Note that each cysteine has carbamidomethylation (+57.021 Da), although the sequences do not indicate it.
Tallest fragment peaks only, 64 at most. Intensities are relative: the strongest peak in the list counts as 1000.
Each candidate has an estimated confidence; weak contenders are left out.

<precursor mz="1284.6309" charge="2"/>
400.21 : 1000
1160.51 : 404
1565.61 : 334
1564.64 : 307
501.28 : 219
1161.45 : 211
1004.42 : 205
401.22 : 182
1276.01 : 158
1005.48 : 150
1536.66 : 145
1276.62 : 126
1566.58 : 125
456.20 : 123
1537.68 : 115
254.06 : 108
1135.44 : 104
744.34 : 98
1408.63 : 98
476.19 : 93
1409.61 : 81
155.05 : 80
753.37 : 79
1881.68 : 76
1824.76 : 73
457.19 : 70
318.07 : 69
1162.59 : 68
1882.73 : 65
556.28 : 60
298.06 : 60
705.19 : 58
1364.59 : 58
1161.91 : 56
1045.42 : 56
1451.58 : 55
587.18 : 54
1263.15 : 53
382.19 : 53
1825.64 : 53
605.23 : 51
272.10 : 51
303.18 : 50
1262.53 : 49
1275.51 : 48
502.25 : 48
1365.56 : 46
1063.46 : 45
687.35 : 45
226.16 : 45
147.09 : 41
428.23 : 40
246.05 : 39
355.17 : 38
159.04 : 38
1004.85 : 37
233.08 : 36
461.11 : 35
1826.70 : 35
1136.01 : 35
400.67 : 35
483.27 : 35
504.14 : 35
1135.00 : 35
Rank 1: WLPAEYEDGFSLPYGWTPGVKR, very likely
PTMs: none
Calculated mass: 2567.2485 Da
Precursor error: -0.5 ppm
Backbone bonds with an ion: 6 of 21
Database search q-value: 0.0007
Protein: Myeloperoxidase (MPO, P05164)
Residues: 198-219
Observed mass: 2567.247 Da
Order taken from the database: W1-L2, P3-D8, G9-L12, Y14-T17, P18-V20, K21-R22
Peaks accounted for: 272.10 is a2; 303.18 is y2; 556.28 is y5; 1004.42 is b8; 1045.42 is y9-H2O; 1063.46 is y9; 1135.44 is y20^2; 1160.51 is y10; 1161.45 is y10 13C; 1275.51 is p-H2O^2; 1408.63 is b12; 1409.61 is b12 13C; 1564.64 is y14; 1565.61 is y14 13C

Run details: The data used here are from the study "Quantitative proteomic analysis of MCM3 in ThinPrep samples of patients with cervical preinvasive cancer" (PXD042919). The sample comes from Homo sapiens. The sample: material: cervical cytology cells (ThinPrep liquid-based sample); method: Orbitrap Fusion Lumos, DDA. Proteins were digested with trypsin. Fragment masses are of low resolution, good to about 0.5 m/z.